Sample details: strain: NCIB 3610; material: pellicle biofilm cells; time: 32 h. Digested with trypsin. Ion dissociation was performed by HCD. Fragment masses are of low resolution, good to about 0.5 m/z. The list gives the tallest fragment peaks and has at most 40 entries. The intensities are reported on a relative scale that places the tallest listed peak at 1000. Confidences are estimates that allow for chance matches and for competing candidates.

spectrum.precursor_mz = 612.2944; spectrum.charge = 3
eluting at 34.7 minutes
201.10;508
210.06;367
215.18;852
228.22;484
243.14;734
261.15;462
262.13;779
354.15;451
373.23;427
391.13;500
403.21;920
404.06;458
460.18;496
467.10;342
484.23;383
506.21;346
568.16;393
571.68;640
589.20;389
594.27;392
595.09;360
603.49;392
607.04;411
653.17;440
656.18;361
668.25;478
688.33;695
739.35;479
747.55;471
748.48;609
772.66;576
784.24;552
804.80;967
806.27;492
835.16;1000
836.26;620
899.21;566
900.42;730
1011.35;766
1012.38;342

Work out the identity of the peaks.
262.13 -> y(2)+, 391.13 -> y(3)+, 506.21 -> y(4)+, 653.17 -> y(5)+, 899.21 -> y(7)+, 804.80 -> y(13)++, 228.22 -> b(2)+

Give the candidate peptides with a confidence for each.
QVLESEHIFVM[Oxidation]DESR - 99%